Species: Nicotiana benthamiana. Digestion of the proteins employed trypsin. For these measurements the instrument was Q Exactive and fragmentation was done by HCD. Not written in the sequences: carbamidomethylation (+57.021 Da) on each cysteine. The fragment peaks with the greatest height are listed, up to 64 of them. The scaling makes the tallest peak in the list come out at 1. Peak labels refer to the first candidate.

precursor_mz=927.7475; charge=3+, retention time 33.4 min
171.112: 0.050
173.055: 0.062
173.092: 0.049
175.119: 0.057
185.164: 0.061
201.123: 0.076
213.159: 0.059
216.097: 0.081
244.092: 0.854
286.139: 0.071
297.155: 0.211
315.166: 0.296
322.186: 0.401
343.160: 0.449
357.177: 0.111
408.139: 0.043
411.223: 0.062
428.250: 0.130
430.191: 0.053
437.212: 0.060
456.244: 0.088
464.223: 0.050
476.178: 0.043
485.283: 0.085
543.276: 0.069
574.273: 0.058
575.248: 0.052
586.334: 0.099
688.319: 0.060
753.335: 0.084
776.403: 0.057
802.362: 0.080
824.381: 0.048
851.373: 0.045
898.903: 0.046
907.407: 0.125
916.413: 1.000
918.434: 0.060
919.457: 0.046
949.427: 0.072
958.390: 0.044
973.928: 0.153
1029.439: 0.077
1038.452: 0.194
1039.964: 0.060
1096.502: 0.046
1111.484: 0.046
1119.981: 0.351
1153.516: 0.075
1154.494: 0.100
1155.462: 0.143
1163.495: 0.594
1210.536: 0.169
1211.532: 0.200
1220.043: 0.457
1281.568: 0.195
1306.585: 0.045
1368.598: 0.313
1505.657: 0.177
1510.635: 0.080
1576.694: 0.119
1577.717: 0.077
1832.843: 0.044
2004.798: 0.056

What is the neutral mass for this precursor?
That works out to 2780.221 Da: (m/z − 1.00728) × 3.

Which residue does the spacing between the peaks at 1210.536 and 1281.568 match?
Difference 71.032, in line with alanine (A) (residue mass 71.037).

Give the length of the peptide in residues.
Residue count: 26.

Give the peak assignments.
y1+ +R at 175.119 | y2+ +F at 322.186 | y3+ +D at 437.212 | y4+ +H at 574.273 | y5+ +N at 688.319 | y6+ +N at 802.362 | y7+ +F at 949.427 | y8+ +F at 1096.502 | y9+ +G at 1153.516 | y10+ +G at 1210.536 | y11+ +A at 1281.568 | y12+ +S at 1368.598 | y13+ +H at 1505.657 | y13++ at 753.335 | y14+ +A at 1576.694 | y15++ +A at 824.381 | y17++ +PS at 916.413 | y18++ +D at 973.928 | y19++ +E at 1038.452 | y20++ +Y at 1119.981 | y21++ +S at 1163.495 | y22++ +L at 1220.043 | b2+ +GD at 173.055 | b3+ +A at 244.092 | b4+ +V at 343.160 | b5+ +L at 456.244 | b6+ +S at 543.276 | y17-H2O++ at 907.407 | y21-H2O++ at 1154.494 | y22-NH3++ at 1211.532 | b10-H2O+ at 1029.439 | a3+ at 216.097 | a4+ at 315.166 | a5+ at 428.250 | internal-AV at 171.112 | internal-VL-CO at 185.164 | internal-LS at 201.123 | internal-VL at 213.159 | internal-DAV at 286.139 | internal-YED at 408.139 | internal-PSAAH at 464.223

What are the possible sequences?
* GDAVLSYEDPSAAHSAGGFFNNHDFR: 99%

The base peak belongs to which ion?
Peak at m/z 916.413, assigned y17++: the last 17 residues (PSAAHSAGGFFNNHDFR), charge 2+.

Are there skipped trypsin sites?
Zero.

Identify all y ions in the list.
y1, y2, y3, y4, y5, y6, y7, y8, y9, y10, y11, y12, y13, y14, y15, y17, y18, y19, y20, y21 and y22.

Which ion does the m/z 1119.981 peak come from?
The peak at m/z 1119.981 belongs to y20++, i.e. the last 20 residues (YEDPSAAHSAGGFFNNHDFR), charge 2+.